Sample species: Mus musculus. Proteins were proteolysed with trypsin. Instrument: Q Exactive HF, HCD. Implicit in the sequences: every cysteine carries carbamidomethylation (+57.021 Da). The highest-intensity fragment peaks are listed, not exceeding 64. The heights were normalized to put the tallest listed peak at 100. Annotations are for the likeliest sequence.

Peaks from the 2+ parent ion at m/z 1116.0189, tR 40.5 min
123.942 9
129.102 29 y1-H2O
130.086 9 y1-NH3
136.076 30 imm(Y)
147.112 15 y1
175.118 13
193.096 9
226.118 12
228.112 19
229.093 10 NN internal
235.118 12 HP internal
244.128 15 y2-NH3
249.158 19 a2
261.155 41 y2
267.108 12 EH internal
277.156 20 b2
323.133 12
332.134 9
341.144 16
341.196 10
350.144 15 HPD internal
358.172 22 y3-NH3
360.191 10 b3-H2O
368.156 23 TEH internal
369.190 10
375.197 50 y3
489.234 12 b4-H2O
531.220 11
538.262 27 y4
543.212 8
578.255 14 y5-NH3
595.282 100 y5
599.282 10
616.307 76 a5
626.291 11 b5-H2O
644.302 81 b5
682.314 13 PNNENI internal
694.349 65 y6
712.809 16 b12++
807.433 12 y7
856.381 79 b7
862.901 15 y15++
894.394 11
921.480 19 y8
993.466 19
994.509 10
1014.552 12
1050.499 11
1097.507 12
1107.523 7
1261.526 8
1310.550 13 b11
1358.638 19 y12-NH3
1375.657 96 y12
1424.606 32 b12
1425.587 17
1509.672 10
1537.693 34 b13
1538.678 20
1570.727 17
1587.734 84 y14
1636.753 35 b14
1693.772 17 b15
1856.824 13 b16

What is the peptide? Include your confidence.
  YLTEHPDPNNENIVGYNNK	firm

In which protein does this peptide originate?
Pre-mRNA-processing-splicing factor 8 (Prpf8, Q99PV0), residues 1113 to 1131.

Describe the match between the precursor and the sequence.
Theory gives m/z 1116.0218; the error is then -2.6 ppm.